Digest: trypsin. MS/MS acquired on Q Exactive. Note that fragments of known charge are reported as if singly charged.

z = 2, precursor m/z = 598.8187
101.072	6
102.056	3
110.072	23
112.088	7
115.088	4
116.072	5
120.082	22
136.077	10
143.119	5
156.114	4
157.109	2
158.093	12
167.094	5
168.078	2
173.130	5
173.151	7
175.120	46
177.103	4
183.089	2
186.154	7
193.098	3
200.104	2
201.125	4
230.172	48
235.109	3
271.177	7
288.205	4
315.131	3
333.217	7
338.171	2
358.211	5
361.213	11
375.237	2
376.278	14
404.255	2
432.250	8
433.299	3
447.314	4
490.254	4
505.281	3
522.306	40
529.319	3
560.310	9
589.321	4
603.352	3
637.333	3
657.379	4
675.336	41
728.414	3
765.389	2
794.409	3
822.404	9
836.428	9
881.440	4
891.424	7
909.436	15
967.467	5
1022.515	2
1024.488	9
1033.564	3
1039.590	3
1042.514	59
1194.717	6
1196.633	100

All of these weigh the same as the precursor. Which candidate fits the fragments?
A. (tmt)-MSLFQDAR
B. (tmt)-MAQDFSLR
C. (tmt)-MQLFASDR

B; (tmt)-MAQDFSLR. b and y ions with a match: 4 for A, 14 for B and 4 for C.

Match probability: 0.99
Identified fragments:
p 1196.633
whole tag 230.172
y_1 175.120
b_4 675.336
y_4 522.306
imm. F 120.082
b_6 909.436
y_1-NH3 158.093
b_1 361.213
b_3 560.310
y_7 836.428
b_5 822.404
b_2 432.250
a_1 333.217
imm. R-NH3 112.088
b_6-H2O 891.424
y_2-NH3 271.177
imm. Q 101.072
int SL-CO 173.130
y_3-NH3 358.211
y_2 288.205
int SL 201.125
a_6 881.440
int AQD 315.131
a_5 794.409
y_4-NH3 505.281
int FS 235.109
y_5 637.333
int AQ 200.104
y_3 375.237
a_2 404.255
y_6 765.389
y_1-H2O 157.109
b_7 1022.515